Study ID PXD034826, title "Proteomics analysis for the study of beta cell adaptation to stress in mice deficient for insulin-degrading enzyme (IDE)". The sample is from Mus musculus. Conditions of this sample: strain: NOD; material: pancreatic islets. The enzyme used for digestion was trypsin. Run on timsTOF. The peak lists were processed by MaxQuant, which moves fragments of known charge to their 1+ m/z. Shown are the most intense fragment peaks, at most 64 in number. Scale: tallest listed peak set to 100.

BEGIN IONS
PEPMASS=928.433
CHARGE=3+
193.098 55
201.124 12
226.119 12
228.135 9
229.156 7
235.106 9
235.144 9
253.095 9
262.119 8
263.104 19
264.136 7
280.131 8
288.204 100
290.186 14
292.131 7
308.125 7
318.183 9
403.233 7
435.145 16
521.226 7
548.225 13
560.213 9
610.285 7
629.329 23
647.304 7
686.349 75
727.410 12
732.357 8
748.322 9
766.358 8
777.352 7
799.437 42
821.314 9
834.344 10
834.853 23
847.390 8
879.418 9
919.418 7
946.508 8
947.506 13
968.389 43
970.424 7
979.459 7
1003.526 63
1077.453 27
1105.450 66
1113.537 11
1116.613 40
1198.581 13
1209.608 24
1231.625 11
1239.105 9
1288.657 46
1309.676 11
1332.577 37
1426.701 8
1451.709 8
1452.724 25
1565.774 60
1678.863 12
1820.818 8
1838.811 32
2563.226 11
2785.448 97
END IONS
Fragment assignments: y_2 at 288.204 | y_3 at 403.233 | y_5 at 629.329 | y_6 at 686.349 | y_7 at 799.437 | y_8 at 946.508 | y_9 at 1003.526 | y_10 at 1116.613 | y_11 at 1231.625 | y_12 at 1288.657 | y_13 at 1451.709 | y_14 at 1565.774 | y_15 at 1678.863 | y_22 at 2563.226 | b_2 at 308.125 | b_4 at 560.213 | b_6 at 821.314 | b_7 at 968.389 | b_8 at 1105.450 | b_10 at 1332.577 | b_11 2+ at 748.322 | b_13 2+ at 834.344 | b_15 2+ at 919.418 | a_1 at 193.098 | a_2 at 280.131 | a_8 at 1077.453 | int. IN at 228.135 | int. DF-CO at 235.106 | int. HD at 253.095 | int. FN at 262.119 | int. DF at 263.104 | int. LGF at 318.183
Putative peptide: (+57.02)-YSHDFNFHINYGDLGFLGPEDLR
Assignment confidence: weak
Next best: YSHD(+57.02)FNFHINYGDLGFLGPEDLR - very weak; YSH(+57.02)DFNFHINYGDLGFLGPEDLR - very weak
The peaks do not settle the modification site.
Source protein: Hypoxia up-regulated protein 1 (Hyou1, Q9JKR6)
Protein positions: 487-509
Organism: Mus musculus
Observed mass: 2782.277 Da